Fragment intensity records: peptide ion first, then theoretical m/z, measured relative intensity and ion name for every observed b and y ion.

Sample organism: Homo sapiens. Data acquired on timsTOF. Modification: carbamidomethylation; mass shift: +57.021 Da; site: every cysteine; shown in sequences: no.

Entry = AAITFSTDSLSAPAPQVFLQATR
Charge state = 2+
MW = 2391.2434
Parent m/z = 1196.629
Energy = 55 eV
• 357.213 | 27 b4
• 588.346 | 61 y5
• 591.314 | 49 b6
• 692.361 | 62 b7
• 834.483 | 29 y7
• 962.542 | 83 y8
• 1227.684 | 100 y11
• 1430.716 | 73 b15

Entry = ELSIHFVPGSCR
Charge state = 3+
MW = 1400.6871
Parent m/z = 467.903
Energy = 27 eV
• 288.632 | 92 y5++
• 335.150 | 51 y2
• 422.182 | 44 y3
• 479.203 | 58 y4
• 480.229 | 55 y8++
• 576.256 | 100 y5
• 580.309 | 36 b5
• 614.295 | 43 b11++
• 675.324 | 90 y6
• 727.377 | 41 b6
• 822.393 | 32 y7
• 826.446 | 23 b7
• 959.452 | 21 y8

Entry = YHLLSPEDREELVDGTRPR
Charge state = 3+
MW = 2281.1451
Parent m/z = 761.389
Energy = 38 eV
• 272.172 | 47 y2
• 293.675 | 63 y5++
• 301.130 | 73 b2
• 356.195 | 40 b6++
• 414.214 | 76 b3
• 457.264 | 50 y8++
• 527.298 | 44 b4
• 586.342 | 26 y5
• 614.330 | 52 b5
• 701.369 | 17 y6
• 741.865 | 17 b12++
• 800.437 | 38 y7
• 834.919 | 76 y14++
• 848.912 | 69 b14++
• 878.435 | 88 y15++
• 934.977 | 100 y16++
• 955.452 | 42 b8
• 991.519 | 66 y17++

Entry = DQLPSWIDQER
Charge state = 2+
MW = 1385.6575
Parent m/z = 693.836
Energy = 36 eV
• 357.177 | 92 b3
• 547.247 | 33 y4
• 660.331 | 55 y5
• 846.410 | 54 y6
• 933.442 | 47 y7
• 955.452 | 62 b8
• 1030.495 | 100 y8
• 1143.579 | 46 y9